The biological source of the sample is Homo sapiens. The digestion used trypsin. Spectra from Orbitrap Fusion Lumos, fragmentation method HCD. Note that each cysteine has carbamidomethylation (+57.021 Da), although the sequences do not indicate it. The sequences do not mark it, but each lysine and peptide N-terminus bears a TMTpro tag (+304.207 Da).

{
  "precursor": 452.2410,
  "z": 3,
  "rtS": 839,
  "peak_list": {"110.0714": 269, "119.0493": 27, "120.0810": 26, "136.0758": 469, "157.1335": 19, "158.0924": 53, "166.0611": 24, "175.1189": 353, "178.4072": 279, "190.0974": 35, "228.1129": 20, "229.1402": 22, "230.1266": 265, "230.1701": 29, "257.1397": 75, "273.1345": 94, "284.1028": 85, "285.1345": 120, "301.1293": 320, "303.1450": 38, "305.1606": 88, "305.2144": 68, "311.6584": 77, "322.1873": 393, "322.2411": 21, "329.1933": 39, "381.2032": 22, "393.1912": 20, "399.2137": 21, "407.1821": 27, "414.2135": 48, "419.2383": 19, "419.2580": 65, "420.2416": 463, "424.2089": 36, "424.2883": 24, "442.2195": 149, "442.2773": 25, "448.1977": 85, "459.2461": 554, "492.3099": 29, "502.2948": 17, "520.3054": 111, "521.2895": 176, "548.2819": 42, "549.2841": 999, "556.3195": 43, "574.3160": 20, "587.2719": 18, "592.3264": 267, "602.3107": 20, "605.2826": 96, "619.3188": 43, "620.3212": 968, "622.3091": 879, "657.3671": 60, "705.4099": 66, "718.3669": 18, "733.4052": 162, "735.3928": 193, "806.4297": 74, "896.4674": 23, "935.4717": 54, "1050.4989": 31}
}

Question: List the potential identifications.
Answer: {"DEAIYHFR": "firm"}

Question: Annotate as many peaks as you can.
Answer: 175.12: y1, 322.19: y2, 459.25: y3, 230.13: y3²⁺, 622.31: y4, 311.66: y4²⁺, 735.39: y5, 806.43: y6, 935.47: y7, 420.24: b1, 549.28: b2, 620.32: b3, 733.41: b4, 896.47: b5, 158.09: y1-NH3, 305.16: y2-NH3, 442.22: y3-NH3, 605.28: y4-NH3, 303.15: y4-NH3²⁺, 718.37: y5-NH3, 602.31: b3-H2O, 521.29: a2, 592.33: a3, 705.41: a4, 257.14: int(HF-CO), 273.13: int(YH-CO), 285.13: int(HF), 301.13: int(YH), 414.21: int(IYH), 448.20: int(YHF), 110.07: imm H, 120.08: imm F, 136.08: imm Y, 305.21: tag ion

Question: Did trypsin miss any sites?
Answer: Zero missed sites.

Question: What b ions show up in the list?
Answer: b1, b2, b3, b4 and b5.

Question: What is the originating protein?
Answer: Complex I intermediate-associated protein 30, mitochondrial (NDUFAF1, Q9Y375), residues 88 to 95.

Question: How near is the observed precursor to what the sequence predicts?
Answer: The calculated value is m/z 452.2407, and the resulting error is +0.7 ppm.